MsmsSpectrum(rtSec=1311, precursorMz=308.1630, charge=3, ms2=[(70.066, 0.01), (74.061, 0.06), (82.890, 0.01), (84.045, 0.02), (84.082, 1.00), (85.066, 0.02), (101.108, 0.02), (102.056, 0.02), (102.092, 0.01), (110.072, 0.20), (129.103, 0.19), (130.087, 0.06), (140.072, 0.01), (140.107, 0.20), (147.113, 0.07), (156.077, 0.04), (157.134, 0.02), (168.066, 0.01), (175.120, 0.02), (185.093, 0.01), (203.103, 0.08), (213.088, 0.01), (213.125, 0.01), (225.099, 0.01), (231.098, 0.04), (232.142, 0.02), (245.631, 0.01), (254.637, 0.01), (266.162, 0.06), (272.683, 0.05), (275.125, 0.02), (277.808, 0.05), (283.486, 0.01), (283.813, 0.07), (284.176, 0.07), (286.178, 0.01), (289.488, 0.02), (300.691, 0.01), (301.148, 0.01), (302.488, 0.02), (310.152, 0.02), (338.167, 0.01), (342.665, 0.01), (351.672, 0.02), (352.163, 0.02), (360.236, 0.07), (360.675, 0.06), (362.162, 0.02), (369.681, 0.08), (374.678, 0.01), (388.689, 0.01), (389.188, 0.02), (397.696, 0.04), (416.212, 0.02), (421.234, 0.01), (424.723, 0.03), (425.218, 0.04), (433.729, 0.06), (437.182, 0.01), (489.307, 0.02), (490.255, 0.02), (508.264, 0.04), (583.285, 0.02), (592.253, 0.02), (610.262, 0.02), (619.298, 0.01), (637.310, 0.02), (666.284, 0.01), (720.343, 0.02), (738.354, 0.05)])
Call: K[+56.0262]TESHHK
Estimated confidence: strong
Molecular formula: C39H63N13O13; Explained intensity: 64%; Cleavages seen: 6 of 6; Observed mass: 921.467 Da
Labelled peaks: K-NH3 immonium (84.08), H immonium (110.07), y1-H2O (129.10), y6^2 (369.68), y1 (147.11), y2 (284.18), y1-NH3 (130.09), y1^2 (74.06), y2-H2O (266.16), y6-H2O^2 (360.68), y6 (738.35), y4 (508.26), y5 (637.31), y6-H2O (720.34), prec-NH3^3 (302.49), K immonium (101.11), y5-H2O^2 (310.15), E-H2O immonium (84.05), E immonium (102.06), a1 (157.13), y4-H2O (490.26), internal SHH (362.16), y4-H2O^2 (245.63), y4^2 (254.64), y3 (421.23), y5-H2O (619.30), b6^2 (388.69), b2 (286.18)

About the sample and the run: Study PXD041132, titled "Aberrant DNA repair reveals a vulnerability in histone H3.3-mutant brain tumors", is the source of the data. Sample: Homo sapiens. The study asks how pediatric glioma histone H3.3 mutations (K27M, G34R, G34V) affect histone modifications alongside aberrant DNA repair. U2OS cells expressing SNAP-tagged wild-type or mutant H3.3 were extracted, and histone bands were profiled for post-translational modifications by label-free LC-MS/MS, with solvent blanks included. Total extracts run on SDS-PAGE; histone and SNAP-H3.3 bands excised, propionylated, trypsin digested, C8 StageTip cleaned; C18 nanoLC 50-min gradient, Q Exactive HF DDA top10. Conditions of this sample: strain: U2OS; material: cells (histone gel bands from total extract). Enzyme: trypsin. Peptides were fragmented with HCD and the spectra were recorded on Q Exactive HF.